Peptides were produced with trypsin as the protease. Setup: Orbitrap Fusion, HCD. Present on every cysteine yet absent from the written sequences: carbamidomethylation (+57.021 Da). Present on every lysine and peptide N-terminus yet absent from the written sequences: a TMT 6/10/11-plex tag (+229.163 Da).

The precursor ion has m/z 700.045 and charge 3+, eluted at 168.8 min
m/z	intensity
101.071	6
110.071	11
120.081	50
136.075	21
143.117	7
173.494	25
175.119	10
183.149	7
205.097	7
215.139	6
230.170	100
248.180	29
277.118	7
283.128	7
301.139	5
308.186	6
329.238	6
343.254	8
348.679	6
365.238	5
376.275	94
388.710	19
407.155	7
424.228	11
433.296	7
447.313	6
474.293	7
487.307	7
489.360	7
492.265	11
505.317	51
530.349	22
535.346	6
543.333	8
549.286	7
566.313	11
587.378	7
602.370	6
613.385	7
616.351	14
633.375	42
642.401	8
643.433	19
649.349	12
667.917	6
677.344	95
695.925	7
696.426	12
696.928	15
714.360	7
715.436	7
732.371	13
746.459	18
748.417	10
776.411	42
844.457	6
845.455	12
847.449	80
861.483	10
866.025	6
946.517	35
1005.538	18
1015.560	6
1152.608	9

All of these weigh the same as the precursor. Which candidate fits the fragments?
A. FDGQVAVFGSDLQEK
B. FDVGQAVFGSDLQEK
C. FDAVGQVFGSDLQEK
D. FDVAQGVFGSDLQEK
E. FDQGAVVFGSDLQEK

FDGQVAVFGSDLQEK, choice A. Totals of matched b and y ions: 13 for A, 11 for B, 10 for C, 10 for D and 11 for E.

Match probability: 0.99
Assignments: 101.071 immonium Q, 120.081 immonium F, 205.097 internal FG, 230.170 tag ion, 308.186 y3-H2O(2+), 376.275 y1, 407.155 internal FGSD, 487.307 y2-H2O, 492.265 b2, 505.317 y2, 549.286 b3, 616.351 y3-NH3, 633.375 y3, 649.349 a4, 677.344 b4, 746.459 y4, 748.417 a5, 776.411 b5, 844.457 y5-NH3, 847.449 b6, 861.483 y5, 946.517 b7, 1005.538 y7, 1152.608 y8